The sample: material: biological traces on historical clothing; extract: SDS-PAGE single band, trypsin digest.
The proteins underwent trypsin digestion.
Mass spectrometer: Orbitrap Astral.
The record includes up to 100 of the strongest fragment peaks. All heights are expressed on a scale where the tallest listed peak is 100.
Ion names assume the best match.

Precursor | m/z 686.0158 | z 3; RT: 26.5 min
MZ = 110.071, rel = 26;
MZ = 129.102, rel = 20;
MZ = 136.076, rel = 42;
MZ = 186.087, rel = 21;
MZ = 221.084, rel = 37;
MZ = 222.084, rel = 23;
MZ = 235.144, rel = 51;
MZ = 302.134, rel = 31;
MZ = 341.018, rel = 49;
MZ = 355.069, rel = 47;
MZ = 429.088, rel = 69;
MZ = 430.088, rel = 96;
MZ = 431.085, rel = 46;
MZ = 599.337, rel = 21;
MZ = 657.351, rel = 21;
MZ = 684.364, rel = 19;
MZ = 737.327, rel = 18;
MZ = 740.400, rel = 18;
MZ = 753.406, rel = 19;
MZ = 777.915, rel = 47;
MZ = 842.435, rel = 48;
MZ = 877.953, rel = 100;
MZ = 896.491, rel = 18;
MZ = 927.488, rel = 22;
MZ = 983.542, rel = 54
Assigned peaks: y6 (740.400), y10++ (599.337), y13++ +ELD (777.915), y14++ +E (842.435), y15++ +A (877.953), y16++ +V (927.488), b3 +SDV (302.134), H immonium (110.071)
Leading candidate: SDVAEELDRLSTHVTEVR
Confidence: 0.90
Error: +1.1 ppm | Cleavages seen: 6 of 17 | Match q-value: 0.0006